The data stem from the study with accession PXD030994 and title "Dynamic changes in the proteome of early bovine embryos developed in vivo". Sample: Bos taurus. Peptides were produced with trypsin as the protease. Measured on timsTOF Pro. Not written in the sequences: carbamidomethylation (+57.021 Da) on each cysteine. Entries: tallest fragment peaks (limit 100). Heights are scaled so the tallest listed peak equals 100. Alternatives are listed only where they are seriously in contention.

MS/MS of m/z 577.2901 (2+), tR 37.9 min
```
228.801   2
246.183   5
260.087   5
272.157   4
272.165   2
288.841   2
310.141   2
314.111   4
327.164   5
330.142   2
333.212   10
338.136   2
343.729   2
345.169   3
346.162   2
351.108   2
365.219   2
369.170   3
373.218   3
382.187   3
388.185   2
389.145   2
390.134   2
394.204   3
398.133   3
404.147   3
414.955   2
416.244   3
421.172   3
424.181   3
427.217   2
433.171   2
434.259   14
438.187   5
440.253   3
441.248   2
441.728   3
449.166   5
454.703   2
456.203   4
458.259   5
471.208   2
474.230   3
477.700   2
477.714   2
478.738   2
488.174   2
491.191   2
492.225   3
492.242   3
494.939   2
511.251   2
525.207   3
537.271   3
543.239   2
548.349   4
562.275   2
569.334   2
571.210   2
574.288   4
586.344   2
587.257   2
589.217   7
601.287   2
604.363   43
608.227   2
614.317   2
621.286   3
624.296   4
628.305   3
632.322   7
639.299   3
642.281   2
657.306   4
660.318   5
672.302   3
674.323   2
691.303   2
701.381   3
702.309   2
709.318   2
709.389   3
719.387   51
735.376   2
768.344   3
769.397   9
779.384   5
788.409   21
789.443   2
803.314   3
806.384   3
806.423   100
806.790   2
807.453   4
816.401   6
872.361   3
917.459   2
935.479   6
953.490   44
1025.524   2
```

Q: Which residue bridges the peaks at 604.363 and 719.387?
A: The residue matching the gap of 115.024 is aspartate (D), residue mass 115.027.

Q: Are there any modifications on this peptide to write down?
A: Nope.

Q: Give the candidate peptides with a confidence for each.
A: EAFSDGITSVK
Assignment confidence: near certain, 99%

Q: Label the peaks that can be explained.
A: 246.183 = y2 | 260.087 = int. SDG | 272.157 = int. GIT | 330.142 = b3-H2O | 333.212 = y3 | 416.244 = y4-H2O | 421.172 = int. AFSD | 434.259 = y4 | 589.217 = b6-H2O | 604.363 = y6 | 701.381 = y7-H2O | 702.309 = b7-H2O | 719.387 = y7 | 788.409 = y8-H2O | 806.423 = y8 | 935.479 = y9-H2O | 953.490 = y9

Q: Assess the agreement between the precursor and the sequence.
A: The m/z should be 577.2904 in theory, so the error is -0.5 ppm.

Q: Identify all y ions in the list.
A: y2, y3, y4, y6, y7, y8 and y9.

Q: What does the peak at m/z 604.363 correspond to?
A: Ion: y6. m/z: 604.363. Corresponds to the last 6 residues (GITSVK), charge 1+.

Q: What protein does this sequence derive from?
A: Asparagine synthetase [glutamine-hydrolyzing] (ASNS, Q1LZA3), residues 468 to 478.